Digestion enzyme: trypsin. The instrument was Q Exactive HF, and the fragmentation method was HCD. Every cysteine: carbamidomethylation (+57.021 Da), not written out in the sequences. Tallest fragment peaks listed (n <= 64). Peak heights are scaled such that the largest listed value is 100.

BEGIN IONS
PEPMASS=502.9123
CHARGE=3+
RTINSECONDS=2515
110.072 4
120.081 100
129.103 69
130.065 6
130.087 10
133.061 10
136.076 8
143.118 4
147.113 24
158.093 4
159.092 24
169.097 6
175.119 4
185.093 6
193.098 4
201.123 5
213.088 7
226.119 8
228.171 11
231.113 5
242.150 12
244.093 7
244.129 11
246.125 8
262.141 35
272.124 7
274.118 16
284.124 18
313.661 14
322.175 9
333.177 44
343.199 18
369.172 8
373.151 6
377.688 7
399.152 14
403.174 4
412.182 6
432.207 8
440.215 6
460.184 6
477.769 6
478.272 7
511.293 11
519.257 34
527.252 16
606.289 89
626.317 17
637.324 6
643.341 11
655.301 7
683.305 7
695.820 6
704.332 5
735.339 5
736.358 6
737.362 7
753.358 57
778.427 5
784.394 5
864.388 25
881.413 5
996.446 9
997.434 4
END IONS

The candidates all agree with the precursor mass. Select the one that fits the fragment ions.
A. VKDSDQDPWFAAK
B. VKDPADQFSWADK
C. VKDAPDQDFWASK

Result: B, VKDPADQFSWADK.

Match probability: 99%
Assignments: y1+ 147.113 | y2+ 262.141 | y3+ 333.177 | y4+ 519.257 | y5+ 606.289 | y6+ 753.358 | y7+ 881.413 | y8+ 996.446 | y12++ 704.332 | b2+ 228.171 | b3+ 343.199 | b5+ 511.293 | b6+ 626.317 | b6++ 313.661 | b7++ 377.688 | y1-H2O+ 129.103 | y1-NH3+ 130.087 | y2-H2O+ 244.129 | y7-NH3+ 864.388 | y7-H2O++ 432.207 | y12-NH3++ 695.820 | b7-H2O+ 736.358 | int. PA 169.097 | int. DP-CO 185.093 | int. DP 213.088 | int. DQ 244.093 | int. SW-CO 246.125 | int. SW 274.118 | int. DPA 284.124 | int. WAD 373.151 | int. DPAD 399.152 | int. PADQ 412.182 | int. SWAD 460.184 | imm(F) 120.081 | imm(W) 159.092